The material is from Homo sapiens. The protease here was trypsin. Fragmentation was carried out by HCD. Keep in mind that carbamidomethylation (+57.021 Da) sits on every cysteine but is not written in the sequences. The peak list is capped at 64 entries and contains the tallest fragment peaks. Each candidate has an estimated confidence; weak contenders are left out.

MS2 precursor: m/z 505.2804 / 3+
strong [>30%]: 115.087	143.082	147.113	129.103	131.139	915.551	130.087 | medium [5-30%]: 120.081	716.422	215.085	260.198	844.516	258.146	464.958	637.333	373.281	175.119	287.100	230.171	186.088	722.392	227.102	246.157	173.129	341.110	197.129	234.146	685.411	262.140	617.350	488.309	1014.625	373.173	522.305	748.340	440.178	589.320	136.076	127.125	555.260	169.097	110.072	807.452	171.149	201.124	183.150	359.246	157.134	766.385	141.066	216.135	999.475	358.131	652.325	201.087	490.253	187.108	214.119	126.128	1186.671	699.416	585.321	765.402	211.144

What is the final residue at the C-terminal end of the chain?
The residue is lysine (K).

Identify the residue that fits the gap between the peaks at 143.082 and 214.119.
Spacing 71.037 -> alanine (A), residue mass 71.037.

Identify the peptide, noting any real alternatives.
AAANGDVAKVEDLLK
Probability: 99%

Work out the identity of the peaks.
- 115.087: a2
- 143.082: b2
- 147.113: y1
- 129.103: y1-H2O
- 915.551: y8
- 130.087: y1-NH3
- 716.422: y6
- 260.198: y2
- 844.516: y7
- 373.281: y3
- 287.100: NGD internal
- 186.088: AN internal
- 617.350: y5
- 488.309: y4
- 1014.625: y9
- 214.119: b3
- 1186.671: y11
- 585.321: y11-NH3++

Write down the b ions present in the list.
b2 and b3.

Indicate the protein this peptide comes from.
E3 ubiquitin-protein ligase MIB1 (MIB1, Q86YT6), residues 438 to 452.